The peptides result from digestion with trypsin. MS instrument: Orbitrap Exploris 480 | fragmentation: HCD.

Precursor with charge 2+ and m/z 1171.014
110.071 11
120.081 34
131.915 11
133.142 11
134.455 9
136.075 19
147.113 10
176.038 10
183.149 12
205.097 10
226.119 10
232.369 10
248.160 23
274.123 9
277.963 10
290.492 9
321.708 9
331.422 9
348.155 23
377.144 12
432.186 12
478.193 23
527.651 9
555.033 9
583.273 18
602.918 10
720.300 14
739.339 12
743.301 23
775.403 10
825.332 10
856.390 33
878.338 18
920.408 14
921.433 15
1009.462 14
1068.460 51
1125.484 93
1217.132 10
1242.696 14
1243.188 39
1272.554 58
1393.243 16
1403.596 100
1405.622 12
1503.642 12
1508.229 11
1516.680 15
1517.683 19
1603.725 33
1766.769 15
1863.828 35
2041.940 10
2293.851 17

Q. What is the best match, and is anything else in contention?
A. FGGDTPYSIMFGPDIC[+57.0215]GYDTK, 99%

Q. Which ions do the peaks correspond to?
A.
- imm F, 120.081
- imm Y, 136.075
- y1, 147.113
- b2, 205.097
- y2, 248.160
- int. IC[+57.0215], 274.123
- int. PYS, 348.155
- b4, 377.144
- b5, 478.193
- y5, 583.273
- b7-H2O, 720.300
- y6, 743.301
- b8, 825.332
- y7, 856.390
- b9-H2O, 920.408
- y9, 1068.460
- y10, 1125.484
- y11, 1272.554
- y12, 1403.596
- y13, 1516.680
- y13 isotope, 1517.683
- y14, 1603.725
- y15, 1766.769
- y16, 1863.828

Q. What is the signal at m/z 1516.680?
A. That peak, m/z 1516.680, is y13: the last 13 residues (IMFGPDICGYDTK), charge 1+.